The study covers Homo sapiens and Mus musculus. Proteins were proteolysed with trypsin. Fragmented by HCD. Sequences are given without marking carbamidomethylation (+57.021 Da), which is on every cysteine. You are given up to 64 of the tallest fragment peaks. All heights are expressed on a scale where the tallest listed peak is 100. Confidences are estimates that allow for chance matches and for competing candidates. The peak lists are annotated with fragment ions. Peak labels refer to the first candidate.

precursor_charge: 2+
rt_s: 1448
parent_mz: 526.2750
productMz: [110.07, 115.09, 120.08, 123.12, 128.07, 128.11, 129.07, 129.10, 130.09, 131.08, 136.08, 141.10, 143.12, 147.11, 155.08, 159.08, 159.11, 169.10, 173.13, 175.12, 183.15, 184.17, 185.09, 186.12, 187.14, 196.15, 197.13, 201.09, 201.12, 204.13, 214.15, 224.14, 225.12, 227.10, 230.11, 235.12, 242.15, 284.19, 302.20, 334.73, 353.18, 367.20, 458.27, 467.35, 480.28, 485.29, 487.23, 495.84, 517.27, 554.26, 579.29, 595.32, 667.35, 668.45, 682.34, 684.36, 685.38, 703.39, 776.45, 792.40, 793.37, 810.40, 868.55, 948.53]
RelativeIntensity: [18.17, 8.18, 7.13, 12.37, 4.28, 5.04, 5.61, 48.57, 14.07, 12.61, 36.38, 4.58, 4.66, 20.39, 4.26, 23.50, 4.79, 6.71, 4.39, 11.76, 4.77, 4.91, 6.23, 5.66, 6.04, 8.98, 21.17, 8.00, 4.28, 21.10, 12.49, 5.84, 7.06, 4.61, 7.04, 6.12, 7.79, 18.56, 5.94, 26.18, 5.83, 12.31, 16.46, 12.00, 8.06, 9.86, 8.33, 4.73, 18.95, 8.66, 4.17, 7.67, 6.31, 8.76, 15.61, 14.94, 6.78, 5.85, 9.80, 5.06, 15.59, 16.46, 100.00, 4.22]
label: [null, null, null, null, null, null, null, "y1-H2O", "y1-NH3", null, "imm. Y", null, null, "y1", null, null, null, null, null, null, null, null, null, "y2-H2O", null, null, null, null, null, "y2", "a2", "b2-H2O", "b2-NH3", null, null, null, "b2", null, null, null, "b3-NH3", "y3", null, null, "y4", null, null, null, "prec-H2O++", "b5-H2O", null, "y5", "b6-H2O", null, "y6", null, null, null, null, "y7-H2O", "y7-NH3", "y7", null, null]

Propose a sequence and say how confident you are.
QLQSDLYGK (99%)

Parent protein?
Early endosome antigen 1 (Eea1, Q8BL66, Mus musculus), residues 1030 to 1038.

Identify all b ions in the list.
b2.